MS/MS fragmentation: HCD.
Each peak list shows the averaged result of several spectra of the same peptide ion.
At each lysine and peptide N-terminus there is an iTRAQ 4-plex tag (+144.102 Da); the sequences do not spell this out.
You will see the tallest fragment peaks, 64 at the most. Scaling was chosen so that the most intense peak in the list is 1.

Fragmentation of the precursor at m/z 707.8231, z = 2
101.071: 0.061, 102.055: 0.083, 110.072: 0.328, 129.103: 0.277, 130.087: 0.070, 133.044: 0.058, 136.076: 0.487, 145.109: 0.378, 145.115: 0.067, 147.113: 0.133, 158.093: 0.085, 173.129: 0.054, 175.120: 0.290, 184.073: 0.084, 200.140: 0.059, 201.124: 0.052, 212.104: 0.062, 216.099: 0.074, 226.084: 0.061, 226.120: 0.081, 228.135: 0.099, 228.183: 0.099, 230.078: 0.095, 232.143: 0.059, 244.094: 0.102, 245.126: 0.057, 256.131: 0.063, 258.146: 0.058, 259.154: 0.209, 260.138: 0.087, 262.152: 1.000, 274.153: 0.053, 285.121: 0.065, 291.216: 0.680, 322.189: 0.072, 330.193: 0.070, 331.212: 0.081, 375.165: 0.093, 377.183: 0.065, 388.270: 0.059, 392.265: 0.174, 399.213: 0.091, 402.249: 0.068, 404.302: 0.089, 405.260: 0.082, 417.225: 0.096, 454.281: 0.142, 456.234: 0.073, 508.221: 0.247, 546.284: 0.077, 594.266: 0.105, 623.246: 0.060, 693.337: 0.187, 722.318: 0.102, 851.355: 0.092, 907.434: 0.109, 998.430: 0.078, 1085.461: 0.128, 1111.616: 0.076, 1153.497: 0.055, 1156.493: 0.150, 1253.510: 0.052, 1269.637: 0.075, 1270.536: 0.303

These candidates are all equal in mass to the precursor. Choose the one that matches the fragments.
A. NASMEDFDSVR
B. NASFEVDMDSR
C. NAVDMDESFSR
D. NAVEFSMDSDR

Pick B, NASFEVDMDSR. The matched b and y ions number 7 for A, 16 for B, 7 for C and 7 for D.

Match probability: 99%
What each peak is: 175.120: y1, 262.152: y2, 377.183: y3, 508.221: y4, 623.246: y5, 722.318: y6, 851.355: y7, 998.430: y8, 1085.461: y9, 1156.493: y10, 259.154: b1, 330.193: b2, 417.225: b3, 693.337: b5, 907.434: b7, 1153.497: b9, 158.093: y1-NH3, 245.126: y2-NH3, 399.213: b3-H2O, 546.284: b4-H2O, 102.055: imm. E, 145.109: intact tag